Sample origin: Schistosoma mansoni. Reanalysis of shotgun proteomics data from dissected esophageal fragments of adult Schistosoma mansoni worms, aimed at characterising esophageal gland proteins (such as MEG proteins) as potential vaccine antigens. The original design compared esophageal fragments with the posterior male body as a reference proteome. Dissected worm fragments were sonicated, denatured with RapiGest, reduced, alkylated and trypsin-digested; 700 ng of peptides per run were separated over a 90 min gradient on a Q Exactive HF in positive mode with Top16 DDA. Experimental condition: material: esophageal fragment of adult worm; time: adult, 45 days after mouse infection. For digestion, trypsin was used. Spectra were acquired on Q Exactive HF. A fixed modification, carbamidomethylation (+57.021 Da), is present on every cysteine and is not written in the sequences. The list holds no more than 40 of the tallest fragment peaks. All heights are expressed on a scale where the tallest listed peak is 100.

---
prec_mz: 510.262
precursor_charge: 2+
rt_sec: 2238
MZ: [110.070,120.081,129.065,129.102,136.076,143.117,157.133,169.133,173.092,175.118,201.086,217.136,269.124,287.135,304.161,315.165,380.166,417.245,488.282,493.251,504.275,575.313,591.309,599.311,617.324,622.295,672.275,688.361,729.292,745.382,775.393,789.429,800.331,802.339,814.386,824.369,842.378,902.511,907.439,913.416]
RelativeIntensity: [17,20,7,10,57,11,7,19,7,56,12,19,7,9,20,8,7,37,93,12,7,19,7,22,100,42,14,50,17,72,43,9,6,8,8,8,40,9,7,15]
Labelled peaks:
y1	175.118
y5	591.309
y6	688.361
y7	775.393
a2	217.136
ID: IMSPTSLDR, 99%
Modified residues: none; Monoisotopic mass: 1018.5117 Da; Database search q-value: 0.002; Order taken from the database: I1-M2, T5-D8
Further peaks fit a co-eluting peptide: VGGHAAEYGAEALER, 3+, precursor 510.58. Ions: y2 304.161, y3 417.245, y4 488.282, b6 493.251, y5 617.324, b7 622.295, y7 745.382, b9 842.378, b10 913.416